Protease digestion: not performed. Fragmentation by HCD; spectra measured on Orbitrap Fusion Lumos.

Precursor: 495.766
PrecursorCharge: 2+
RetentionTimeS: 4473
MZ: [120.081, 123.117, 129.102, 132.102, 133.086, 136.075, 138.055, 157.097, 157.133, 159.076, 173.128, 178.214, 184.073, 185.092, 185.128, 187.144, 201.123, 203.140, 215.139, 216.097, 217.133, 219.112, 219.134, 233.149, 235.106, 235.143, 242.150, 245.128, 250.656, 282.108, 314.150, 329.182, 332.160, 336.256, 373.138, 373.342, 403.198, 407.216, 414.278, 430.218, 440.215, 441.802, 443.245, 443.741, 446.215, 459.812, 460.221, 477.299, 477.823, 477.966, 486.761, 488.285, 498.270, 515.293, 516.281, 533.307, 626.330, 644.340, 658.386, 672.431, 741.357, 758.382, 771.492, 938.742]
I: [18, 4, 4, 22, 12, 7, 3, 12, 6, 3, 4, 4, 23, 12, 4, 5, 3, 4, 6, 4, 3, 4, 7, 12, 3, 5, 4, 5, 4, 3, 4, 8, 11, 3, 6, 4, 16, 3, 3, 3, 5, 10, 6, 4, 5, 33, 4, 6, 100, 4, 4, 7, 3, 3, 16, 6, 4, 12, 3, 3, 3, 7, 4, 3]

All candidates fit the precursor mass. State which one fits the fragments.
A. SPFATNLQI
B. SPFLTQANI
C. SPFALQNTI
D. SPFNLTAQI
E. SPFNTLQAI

Answer C: SPFALQNTI. Ion types: b and y; matched: 4 for A, 3 for B, 8 for C, 3 for D and 4 for E.

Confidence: 99%
Peak annotations: 132.102 = y1+, 233.149 = y2+, 185.092 = b2+, 332.160 = b3+, 403.198 = b4+, 516.281 = b5+, 644.340 = b6+, 758.382 = b7+, 215.139 = y2-H2O+, 329.182 = y3-H2O+, 314.150 = b3-H2O+, 498.270 = b5-H2O+, 626.330 = b6-H2O+, 741.357 = b7-NH3+, 157.097 = a2+, 488.285 = a5+, 486.761 = parent-H2O++, 120.081 = F immonium